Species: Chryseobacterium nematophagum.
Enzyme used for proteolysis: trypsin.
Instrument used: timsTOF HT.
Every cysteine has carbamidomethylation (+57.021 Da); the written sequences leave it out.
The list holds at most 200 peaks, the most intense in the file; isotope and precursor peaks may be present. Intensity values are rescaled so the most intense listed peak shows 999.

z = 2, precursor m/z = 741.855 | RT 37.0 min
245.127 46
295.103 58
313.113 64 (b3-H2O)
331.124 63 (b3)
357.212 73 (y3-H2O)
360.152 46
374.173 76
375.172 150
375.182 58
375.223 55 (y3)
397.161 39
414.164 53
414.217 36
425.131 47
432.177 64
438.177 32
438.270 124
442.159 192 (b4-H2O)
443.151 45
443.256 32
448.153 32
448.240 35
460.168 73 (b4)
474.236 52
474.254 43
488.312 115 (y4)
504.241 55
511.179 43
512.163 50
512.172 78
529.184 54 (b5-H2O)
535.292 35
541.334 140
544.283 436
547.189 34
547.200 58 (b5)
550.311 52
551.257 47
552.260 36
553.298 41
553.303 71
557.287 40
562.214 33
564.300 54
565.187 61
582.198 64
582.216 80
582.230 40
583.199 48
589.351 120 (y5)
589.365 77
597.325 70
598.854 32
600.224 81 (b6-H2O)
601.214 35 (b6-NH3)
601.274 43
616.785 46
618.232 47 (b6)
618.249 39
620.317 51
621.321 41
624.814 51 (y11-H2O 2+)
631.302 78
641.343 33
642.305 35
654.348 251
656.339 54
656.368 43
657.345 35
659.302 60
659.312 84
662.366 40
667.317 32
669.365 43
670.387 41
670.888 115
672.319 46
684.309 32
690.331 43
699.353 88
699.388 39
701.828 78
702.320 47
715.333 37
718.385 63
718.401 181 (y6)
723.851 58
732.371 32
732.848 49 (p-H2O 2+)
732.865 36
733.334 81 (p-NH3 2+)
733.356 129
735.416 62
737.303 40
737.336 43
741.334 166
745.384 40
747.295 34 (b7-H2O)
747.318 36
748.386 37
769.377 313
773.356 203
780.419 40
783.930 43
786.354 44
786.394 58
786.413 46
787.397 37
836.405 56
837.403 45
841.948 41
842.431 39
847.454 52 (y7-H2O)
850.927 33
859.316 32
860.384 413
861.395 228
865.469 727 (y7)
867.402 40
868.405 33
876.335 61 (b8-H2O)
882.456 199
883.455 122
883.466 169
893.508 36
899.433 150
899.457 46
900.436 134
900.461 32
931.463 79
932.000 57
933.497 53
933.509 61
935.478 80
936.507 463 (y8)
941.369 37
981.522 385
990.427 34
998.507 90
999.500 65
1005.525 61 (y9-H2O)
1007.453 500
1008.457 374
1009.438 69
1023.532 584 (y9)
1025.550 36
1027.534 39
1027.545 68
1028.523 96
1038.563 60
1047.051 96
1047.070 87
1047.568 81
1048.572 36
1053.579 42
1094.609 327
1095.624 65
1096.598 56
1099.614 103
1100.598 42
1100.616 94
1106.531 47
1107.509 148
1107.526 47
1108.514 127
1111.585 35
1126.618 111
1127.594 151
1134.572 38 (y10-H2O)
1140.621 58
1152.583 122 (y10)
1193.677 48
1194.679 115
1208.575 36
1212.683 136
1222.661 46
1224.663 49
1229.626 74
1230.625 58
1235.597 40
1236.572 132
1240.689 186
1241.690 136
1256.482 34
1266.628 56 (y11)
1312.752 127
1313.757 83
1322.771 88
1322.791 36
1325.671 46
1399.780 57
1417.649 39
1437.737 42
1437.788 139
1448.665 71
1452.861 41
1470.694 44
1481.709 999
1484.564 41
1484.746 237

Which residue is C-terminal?
That is lysine (K).

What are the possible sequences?
ESNESAFETIVEK
Certainty: 99%
Further peaks fit a co-eluting peptide: MIEVFSNDPANSR [z=2] - b3 at 374.173, y5 at 544.283, b5 at 620.317, y6 at 659.312, y7 at 773.356, y8 at 860.384, y9 at 1007.453, y10 at 1106.531